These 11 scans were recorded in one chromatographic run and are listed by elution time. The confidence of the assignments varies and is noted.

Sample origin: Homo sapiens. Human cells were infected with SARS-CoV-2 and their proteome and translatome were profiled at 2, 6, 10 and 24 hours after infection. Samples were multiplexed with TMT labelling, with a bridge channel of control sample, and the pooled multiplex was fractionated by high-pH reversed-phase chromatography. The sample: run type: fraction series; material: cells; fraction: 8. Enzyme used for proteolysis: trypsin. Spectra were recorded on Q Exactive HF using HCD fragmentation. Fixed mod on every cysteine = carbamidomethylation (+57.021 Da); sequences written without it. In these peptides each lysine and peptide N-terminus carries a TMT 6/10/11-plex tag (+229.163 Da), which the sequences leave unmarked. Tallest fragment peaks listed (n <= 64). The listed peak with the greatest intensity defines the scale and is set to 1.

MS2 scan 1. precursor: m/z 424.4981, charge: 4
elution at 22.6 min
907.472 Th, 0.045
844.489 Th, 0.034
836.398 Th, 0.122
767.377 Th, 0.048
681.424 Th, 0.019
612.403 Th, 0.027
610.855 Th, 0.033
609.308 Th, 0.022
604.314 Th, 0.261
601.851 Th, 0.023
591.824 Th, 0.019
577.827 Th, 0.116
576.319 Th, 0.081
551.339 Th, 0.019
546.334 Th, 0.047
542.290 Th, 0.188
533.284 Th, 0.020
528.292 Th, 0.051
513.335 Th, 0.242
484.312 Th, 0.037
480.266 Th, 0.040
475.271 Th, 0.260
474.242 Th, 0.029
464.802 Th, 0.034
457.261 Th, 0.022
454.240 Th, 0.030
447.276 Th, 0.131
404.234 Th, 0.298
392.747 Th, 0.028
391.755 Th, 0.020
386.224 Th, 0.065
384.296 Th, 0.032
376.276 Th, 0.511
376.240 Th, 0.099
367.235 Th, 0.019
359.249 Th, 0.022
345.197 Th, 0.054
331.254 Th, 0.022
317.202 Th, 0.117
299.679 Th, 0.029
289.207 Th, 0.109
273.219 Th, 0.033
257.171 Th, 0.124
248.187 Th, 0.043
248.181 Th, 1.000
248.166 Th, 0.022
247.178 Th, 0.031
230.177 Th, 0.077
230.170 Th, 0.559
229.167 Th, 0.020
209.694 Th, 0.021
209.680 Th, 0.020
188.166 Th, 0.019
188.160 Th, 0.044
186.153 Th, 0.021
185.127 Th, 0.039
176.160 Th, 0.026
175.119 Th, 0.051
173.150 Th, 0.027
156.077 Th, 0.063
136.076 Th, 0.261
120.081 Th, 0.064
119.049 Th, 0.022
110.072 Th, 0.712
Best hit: unidentified

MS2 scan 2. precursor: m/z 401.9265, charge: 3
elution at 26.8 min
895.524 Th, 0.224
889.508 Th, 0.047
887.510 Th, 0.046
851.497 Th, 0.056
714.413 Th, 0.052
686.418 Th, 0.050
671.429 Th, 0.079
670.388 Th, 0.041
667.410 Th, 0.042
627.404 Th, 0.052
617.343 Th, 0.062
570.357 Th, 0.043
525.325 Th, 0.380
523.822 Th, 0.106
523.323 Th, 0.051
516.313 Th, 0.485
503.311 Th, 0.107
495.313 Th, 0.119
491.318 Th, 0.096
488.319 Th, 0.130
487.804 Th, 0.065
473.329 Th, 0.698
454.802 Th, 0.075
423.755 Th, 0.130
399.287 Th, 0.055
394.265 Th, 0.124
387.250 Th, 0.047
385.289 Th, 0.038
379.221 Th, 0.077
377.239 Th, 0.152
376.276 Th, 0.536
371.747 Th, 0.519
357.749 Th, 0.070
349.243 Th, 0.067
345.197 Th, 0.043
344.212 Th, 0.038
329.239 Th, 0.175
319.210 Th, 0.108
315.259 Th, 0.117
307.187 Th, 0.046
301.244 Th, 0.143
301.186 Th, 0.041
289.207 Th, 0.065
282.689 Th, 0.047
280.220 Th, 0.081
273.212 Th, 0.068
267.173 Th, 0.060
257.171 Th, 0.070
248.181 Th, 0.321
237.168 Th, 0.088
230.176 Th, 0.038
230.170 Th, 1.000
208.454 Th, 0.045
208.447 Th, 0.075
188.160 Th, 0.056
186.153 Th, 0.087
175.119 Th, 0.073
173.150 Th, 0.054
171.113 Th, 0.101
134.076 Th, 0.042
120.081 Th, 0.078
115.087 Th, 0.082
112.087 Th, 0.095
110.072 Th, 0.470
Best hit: no peptide assigned

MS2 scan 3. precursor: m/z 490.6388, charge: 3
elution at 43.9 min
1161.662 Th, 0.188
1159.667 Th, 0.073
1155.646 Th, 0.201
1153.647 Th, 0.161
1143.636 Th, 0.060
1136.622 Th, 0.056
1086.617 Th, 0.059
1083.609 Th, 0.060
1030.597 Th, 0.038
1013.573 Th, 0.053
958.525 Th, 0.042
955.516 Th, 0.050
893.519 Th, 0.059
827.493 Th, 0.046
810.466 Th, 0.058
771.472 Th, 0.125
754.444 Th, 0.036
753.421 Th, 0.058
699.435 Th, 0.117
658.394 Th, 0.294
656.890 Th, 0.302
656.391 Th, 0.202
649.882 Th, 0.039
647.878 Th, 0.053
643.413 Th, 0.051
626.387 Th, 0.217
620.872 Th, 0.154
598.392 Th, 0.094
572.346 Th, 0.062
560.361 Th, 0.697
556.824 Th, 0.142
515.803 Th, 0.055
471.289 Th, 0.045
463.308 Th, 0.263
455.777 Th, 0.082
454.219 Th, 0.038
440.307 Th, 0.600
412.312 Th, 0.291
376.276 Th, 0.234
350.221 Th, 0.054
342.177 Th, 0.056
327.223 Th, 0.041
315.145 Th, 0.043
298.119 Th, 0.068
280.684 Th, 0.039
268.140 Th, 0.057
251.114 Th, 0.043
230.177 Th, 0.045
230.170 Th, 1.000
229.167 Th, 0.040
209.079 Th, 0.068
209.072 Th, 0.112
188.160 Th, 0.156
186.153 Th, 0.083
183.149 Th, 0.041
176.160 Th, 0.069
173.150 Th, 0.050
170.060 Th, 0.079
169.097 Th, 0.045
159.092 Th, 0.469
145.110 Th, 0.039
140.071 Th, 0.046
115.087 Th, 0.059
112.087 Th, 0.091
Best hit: none found

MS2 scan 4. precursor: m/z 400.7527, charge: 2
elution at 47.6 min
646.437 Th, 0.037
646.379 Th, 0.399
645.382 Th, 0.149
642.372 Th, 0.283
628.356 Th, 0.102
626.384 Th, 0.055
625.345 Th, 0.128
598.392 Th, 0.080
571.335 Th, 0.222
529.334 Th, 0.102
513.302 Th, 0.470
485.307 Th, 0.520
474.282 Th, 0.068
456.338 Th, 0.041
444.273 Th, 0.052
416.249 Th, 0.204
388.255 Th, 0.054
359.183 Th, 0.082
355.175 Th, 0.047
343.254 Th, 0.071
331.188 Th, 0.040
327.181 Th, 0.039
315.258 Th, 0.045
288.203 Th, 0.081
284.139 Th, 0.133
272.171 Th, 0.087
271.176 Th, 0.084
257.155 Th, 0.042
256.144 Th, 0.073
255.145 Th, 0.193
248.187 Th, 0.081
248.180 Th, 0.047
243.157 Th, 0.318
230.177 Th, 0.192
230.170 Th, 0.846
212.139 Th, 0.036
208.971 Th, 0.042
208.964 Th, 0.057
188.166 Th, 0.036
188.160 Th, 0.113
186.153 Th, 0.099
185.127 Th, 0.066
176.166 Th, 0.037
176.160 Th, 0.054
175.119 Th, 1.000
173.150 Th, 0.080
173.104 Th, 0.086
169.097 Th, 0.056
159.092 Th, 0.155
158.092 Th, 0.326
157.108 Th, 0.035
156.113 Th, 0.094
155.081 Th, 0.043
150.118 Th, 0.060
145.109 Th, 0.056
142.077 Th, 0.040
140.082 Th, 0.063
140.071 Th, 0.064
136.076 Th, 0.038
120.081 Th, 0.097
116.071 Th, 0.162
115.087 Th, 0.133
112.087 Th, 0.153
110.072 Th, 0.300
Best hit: unidentified

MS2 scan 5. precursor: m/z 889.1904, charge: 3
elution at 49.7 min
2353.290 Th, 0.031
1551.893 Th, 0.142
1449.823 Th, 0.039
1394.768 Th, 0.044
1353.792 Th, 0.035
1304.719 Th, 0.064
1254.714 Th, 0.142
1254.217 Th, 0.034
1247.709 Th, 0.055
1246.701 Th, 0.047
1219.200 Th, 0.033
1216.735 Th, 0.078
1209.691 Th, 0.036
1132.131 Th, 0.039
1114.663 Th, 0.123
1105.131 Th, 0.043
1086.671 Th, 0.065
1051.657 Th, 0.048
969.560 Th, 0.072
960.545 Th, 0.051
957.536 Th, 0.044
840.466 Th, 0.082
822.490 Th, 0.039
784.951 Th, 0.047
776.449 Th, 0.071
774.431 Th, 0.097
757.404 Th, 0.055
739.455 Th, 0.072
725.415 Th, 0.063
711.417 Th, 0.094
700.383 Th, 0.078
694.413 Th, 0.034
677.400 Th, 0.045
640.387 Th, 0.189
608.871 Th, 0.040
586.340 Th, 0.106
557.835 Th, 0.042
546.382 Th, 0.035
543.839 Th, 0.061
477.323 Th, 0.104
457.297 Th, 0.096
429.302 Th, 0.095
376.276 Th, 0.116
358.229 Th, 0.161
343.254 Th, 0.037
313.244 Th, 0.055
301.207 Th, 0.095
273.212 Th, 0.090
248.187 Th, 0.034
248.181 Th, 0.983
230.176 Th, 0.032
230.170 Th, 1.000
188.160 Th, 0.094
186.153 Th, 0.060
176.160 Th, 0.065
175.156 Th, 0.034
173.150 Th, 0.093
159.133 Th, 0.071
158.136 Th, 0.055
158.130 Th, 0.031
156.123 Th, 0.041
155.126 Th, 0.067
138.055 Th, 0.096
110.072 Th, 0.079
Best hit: no confident match

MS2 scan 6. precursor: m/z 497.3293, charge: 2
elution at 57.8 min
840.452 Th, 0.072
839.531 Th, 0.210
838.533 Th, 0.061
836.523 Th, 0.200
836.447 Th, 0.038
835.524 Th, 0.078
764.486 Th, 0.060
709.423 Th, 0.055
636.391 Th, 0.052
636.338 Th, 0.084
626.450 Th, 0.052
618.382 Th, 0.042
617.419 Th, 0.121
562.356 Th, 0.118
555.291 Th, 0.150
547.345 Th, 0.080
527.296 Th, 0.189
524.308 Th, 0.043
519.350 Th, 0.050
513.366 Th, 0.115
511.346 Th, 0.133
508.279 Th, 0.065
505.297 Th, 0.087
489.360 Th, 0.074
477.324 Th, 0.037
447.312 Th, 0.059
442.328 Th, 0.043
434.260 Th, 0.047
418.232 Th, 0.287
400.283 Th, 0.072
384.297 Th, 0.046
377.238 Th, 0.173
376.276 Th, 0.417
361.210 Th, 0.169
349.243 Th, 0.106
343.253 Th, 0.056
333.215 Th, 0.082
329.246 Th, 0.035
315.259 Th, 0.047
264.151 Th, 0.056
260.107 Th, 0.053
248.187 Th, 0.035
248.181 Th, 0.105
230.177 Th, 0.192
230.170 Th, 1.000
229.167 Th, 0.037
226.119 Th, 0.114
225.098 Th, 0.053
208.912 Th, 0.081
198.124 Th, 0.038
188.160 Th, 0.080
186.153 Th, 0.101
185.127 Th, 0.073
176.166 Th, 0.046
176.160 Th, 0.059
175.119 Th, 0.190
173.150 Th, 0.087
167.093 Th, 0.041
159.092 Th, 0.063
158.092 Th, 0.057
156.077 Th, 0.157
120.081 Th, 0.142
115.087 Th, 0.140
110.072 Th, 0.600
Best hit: unassigned

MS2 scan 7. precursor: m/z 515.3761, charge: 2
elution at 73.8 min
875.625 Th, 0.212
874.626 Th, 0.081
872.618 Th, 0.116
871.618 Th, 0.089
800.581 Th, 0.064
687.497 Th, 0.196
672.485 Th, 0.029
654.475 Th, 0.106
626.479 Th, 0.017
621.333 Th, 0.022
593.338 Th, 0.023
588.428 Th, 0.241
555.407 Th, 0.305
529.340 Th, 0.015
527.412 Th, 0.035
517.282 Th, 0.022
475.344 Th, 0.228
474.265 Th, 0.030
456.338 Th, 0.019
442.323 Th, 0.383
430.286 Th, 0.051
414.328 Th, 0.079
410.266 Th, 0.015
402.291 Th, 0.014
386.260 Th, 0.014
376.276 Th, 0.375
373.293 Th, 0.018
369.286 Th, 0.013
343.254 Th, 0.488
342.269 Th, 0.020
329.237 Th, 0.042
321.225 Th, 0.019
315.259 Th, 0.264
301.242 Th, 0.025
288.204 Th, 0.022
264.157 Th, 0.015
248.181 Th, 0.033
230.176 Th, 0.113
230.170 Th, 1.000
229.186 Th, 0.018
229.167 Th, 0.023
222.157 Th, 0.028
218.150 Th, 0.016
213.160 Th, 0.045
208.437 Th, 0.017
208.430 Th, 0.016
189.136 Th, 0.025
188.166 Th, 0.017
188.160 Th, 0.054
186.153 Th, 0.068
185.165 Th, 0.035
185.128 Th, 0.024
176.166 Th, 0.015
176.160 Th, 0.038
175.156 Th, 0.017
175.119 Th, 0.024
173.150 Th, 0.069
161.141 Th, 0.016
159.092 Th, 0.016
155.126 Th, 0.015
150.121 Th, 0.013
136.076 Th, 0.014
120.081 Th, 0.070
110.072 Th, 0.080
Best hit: no reliable match

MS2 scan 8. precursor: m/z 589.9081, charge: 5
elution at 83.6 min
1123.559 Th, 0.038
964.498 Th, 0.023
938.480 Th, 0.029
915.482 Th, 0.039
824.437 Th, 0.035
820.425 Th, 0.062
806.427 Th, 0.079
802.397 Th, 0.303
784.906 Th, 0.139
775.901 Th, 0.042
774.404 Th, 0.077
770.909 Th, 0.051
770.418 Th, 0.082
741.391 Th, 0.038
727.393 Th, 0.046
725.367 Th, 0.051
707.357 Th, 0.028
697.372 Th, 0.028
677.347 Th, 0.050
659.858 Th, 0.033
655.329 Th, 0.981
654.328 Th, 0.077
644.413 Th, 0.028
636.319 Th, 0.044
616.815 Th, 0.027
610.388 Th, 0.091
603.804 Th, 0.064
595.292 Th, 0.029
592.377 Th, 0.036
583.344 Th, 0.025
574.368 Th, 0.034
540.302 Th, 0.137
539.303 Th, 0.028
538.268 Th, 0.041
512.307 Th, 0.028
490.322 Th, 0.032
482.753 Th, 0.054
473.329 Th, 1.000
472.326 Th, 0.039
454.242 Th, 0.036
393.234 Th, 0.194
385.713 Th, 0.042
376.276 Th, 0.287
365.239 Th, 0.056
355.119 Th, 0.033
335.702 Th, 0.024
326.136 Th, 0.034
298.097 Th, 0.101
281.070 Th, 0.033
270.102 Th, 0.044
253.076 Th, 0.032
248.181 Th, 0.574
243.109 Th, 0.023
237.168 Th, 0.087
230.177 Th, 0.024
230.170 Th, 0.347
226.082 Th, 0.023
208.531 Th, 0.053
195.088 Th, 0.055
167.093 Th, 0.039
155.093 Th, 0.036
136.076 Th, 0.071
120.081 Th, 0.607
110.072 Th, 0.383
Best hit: no peptide assigned

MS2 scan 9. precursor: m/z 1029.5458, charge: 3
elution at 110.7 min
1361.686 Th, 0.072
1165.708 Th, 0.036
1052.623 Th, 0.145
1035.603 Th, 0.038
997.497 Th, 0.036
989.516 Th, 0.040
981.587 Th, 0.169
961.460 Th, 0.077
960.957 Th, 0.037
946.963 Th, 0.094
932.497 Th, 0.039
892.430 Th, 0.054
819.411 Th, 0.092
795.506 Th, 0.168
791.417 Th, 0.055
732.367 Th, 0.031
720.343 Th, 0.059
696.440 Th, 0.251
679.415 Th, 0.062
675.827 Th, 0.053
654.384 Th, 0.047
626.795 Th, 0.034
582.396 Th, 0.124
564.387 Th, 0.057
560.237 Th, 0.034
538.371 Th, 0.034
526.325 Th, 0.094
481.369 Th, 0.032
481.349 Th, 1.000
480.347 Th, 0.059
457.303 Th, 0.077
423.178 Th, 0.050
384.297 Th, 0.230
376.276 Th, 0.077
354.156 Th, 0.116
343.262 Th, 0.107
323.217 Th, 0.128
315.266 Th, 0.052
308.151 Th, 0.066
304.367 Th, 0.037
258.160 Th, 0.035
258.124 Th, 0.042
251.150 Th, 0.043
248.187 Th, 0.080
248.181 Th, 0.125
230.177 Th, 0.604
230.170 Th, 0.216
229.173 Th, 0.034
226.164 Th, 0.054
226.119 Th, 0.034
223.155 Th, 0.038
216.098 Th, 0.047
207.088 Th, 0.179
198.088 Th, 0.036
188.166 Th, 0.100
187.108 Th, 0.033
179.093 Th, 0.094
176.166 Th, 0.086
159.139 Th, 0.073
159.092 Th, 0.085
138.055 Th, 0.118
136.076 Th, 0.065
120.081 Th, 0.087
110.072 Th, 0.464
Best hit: unknown

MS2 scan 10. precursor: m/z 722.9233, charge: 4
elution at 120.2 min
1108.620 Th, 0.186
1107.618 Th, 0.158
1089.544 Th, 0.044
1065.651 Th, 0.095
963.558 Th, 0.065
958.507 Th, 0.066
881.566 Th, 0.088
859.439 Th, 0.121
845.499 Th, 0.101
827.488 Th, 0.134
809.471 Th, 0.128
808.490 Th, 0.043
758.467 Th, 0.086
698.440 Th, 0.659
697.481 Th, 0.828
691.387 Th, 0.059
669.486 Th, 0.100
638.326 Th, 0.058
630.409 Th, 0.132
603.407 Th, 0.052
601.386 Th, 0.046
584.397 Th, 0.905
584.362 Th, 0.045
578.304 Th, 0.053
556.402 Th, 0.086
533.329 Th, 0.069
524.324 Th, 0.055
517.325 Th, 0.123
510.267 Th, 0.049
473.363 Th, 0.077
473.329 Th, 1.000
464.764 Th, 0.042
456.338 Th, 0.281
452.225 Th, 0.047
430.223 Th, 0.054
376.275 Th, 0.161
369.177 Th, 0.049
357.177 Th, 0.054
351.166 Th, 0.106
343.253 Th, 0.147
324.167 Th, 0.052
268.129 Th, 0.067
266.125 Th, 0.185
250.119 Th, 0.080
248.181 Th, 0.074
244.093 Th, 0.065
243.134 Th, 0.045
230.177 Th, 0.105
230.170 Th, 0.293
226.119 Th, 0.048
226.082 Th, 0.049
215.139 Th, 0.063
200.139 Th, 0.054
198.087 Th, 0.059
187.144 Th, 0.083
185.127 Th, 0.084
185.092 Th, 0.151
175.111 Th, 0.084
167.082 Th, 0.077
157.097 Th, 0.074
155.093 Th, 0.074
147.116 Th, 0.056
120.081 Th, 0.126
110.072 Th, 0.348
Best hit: not identified

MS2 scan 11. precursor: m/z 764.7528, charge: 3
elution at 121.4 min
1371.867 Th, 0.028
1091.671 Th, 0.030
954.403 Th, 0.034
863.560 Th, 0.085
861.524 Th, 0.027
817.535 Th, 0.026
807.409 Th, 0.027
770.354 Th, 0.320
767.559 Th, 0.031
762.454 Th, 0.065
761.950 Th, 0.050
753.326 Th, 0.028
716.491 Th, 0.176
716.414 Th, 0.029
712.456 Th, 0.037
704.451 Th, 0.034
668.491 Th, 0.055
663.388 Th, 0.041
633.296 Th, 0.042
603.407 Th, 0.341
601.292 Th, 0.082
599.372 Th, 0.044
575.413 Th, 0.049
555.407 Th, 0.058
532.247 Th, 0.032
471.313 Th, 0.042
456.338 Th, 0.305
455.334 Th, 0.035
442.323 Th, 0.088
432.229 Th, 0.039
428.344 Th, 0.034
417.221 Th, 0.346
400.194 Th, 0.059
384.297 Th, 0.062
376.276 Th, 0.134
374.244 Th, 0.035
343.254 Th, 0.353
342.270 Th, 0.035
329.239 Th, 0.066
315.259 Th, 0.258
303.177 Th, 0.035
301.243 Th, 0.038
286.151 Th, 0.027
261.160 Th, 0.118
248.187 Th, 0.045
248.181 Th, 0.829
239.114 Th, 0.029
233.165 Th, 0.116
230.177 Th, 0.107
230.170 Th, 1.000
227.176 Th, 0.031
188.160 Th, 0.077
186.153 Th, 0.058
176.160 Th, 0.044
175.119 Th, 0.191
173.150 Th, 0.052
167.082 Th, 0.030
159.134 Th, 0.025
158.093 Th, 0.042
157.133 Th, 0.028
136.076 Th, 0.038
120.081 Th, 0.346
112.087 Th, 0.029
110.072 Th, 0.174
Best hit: not identified